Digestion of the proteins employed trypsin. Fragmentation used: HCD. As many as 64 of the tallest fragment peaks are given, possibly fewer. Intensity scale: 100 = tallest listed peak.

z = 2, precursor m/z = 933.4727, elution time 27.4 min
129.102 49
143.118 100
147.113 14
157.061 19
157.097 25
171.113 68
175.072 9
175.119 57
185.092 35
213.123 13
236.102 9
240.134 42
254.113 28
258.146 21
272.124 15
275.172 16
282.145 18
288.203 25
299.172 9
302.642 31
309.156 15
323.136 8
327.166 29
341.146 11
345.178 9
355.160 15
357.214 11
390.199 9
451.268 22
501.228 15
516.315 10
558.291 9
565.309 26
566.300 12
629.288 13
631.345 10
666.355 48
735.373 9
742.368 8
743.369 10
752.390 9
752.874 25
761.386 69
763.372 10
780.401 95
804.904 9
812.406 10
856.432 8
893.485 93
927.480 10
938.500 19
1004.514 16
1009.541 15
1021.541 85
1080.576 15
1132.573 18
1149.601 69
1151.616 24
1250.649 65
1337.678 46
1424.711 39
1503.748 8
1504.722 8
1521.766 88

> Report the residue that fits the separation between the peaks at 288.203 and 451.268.
A difference of 163.065 is observed; it matches tyrosine (Y), residue mass 163.063.

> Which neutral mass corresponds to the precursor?
The value is 1864.931 Da, the product of (m/z − 1.00728) and 2.

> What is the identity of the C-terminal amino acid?
Arginine (R)

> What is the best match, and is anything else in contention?
GISSPSSTQQLNTNYIR - high

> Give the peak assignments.
mz,ion
175.12,y1 +R
288.20,y2 +I
451.27,y3 +Y
565.31,y4 +N
666.36,y5 +T
780.40,y6 +N
893.49,y7 +L
1021.54,y8 +Q
1149.60,y9 +Q
1250.65,y10 +T
1337.68,y11 +S
1424.71,y12 +S
1521.77,y13 +P
761.39,y13^2
804.90,y14^2 +S
171.11,b2 +GI
258.15,b3 +S
345.18,b4 +S
763.37,y6-17
1004.51,y8-17
1132.57,y9-17
566.30,y9-18^2
1503.75,y13-18
752.87,y13-17^2
240.13,b3-18
327.17,b4-18
143.12,a2
157.06,SS-18 internal
157.10,SP-28 internal
175.07,SS internal
185.09,SP internal
254.11,SSP-18 internal
272.12,SSP internal
501.23,PSSTQ internal
629.29,PSSTQQ internal

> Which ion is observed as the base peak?
The peak at m/z 143.118 belongs to a2, i.e. the first 2 residues (GI), charge 1+, minus CO.

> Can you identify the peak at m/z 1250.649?
The peak at m/z 1250.649 belongs to y10, i.e. the last 10 residues (TQQLNTNYIR), charge 1+.

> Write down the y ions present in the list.
y1, y2, y3, y4, y5, y6, y7, y8, y9, y10, y11, y12, y13 and y14.

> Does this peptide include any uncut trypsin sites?
Zero.